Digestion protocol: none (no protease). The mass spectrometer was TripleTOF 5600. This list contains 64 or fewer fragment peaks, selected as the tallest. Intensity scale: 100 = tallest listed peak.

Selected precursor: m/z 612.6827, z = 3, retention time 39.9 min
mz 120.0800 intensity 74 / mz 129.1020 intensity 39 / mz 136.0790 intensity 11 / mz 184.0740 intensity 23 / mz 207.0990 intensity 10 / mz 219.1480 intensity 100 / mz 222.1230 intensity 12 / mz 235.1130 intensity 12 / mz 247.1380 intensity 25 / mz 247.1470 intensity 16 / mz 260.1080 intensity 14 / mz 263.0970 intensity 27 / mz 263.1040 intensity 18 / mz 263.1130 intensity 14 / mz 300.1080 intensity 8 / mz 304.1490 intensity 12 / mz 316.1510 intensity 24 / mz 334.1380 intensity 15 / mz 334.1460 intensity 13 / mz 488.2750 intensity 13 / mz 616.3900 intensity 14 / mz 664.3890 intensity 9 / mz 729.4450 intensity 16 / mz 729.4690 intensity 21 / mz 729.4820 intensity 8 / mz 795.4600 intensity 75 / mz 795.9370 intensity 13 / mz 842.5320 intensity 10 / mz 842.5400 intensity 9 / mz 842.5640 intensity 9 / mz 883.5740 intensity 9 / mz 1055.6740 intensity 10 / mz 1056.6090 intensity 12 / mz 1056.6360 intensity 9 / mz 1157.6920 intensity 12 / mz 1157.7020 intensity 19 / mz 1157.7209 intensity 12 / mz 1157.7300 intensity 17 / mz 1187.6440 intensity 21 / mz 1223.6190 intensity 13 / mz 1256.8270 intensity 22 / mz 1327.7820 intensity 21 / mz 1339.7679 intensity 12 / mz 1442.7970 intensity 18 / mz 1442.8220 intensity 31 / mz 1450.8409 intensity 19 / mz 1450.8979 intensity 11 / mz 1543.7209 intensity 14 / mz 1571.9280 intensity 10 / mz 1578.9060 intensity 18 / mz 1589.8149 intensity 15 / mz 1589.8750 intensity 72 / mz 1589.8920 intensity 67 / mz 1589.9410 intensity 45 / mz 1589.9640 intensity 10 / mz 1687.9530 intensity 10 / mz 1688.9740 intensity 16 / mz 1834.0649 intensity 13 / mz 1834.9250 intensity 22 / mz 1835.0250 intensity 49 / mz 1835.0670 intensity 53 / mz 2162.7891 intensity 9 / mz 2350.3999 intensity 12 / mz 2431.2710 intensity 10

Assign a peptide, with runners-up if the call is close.
FVFDAVTDVIIKNNLK - secure

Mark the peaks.
y4+ 488.2750, y5+ 616.3900, y6+ 729.4690, y7+ 842.5400, y9+ 1056.6360, y10+ 1157.6920, y12+ 1327.7820, y12++ 664.3890, y13+ 1442.8220, y14+ 1589.8920, y14++ 795.4600, y15+ 1688.9740, b2+ 247.1470, y1-H2O+ 129.1020, y14-H2O+ 1571.9280, a2+ 219.1480, internal-VTD 316.1510, internal-FDA 334.1380, immonium F 120.0800

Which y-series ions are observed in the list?
y4, y5, y6, y7, y9, y10, y12, y13, y14 and y15.